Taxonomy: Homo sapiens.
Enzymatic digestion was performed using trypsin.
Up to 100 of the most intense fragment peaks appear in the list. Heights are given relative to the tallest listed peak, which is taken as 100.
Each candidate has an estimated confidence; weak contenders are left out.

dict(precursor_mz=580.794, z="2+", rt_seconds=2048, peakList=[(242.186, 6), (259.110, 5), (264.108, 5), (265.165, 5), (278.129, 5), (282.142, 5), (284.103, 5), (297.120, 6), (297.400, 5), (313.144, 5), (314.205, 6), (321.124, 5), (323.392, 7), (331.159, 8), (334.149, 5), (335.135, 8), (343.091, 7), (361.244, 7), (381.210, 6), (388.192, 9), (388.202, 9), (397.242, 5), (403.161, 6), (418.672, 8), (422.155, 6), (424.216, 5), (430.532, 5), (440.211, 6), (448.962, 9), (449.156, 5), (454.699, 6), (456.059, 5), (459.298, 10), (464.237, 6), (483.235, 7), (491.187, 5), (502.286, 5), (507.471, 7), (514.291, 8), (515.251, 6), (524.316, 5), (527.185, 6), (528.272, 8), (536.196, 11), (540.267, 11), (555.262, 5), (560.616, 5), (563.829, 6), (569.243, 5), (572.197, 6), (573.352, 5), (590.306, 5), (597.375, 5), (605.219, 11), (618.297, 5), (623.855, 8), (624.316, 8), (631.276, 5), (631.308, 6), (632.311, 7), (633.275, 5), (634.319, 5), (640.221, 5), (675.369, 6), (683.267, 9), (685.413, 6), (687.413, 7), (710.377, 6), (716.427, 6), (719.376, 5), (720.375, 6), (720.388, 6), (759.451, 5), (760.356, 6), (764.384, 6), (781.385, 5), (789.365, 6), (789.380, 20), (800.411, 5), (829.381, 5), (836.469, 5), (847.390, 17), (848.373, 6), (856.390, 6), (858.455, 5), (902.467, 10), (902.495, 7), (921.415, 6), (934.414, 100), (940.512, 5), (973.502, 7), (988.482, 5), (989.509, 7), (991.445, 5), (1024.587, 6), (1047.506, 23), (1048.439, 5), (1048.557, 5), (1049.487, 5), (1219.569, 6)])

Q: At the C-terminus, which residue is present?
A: Lysine, K.

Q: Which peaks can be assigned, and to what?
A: 381.210 (y3) | 631.308 (y5) | 760.356 (y6) | 847.390 (y7) | 934.414 (y8) | 1047.506 (y9) | 314.205 (b3) | 829.381 (y7-H2O) | 515.251 (y9-H2O^2+)

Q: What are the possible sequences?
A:
* IISSESYSFK, 99%

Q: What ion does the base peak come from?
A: m/z 934.414 is due to y8, that is, the last 8 residues (SSESYSFK), charge 1+.

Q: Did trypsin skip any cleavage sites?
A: Count: 0.

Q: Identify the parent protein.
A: DNA-dependent protein kinase catalytic subunit (PRKDC, P78527), residues 3534 to 3543.

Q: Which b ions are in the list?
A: b3.